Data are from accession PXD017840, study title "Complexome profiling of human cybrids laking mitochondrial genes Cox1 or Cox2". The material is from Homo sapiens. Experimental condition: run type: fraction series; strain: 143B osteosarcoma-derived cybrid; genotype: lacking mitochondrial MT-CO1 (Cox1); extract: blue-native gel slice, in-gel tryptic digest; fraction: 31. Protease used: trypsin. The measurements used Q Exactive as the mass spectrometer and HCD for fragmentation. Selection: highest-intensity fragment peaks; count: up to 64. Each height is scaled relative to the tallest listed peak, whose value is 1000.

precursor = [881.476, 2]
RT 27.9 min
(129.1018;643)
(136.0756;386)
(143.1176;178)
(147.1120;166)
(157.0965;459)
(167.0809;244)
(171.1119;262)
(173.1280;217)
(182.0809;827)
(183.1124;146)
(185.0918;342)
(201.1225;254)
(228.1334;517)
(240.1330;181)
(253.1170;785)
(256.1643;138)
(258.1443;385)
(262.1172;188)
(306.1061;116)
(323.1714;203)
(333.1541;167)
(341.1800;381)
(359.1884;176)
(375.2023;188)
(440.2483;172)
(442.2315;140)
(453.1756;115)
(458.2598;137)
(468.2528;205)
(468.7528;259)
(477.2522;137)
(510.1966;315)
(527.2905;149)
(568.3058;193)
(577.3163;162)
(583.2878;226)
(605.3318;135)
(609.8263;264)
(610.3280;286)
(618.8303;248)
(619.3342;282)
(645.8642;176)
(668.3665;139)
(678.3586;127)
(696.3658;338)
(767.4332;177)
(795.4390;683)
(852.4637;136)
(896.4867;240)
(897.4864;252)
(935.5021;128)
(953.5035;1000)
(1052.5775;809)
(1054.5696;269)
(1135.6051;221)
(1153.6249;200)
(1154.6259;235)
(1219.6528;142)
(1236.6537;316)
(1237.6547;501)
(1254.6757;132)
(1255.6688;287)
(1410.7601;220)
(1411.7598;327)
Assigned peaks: {"y1": 182.08, "y2": 253.12, "b5": 583.29, "b6": 696.37, "b7": 795.44, "b8": 896.49, "b9": 953.50, "b10": 1052.58, "b11": 1153.62, "b11^2": 577.32, "b12": 1254.68, "b14": 1410.76, "b6-18": 678.36, "b9-18": 935.50, "b9-18^2": 468.25, "b11-18": 1135.61, "b11-18^2": 568.31, "b12-18": 1236.65, "b12-17": 1237.65, "b12-18^2": 618.83, "b13-18^2": 668.37, "int. GV-28": 129.10, "int. VA-28": 143.12, "int. GV": 157.10, "int. VA": 171.11, "int. VT-28": 173.13, "int. VT-18": 183.11, "int. VT": 201.12, "int. GVA": 228.13, "int. VTG-18": 240.13, "int. VGV": 256.16, "int. VTG": 258.14, "imm(Y)": 136.08, "b12-18^2 iso1": 619.33, "b8 iso1": 897.49, "b11 iso1": 1154.63, "b14 iso1": 1411.76}
Leading candidate: KGFSYLVTGVTTVGVAY (very strong, 99%)
Modified residues: none
Chemical formula: C83H128N18O24
Monoisotopic mass: 1760.9349 Da
Share of listed intensity explained: 70%
Backbone bonds with an ion: 11 of 16
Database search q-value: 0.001
Cleavage: one end was not made by the enzyme
Order taken from the database: K1-Y5, V13-G14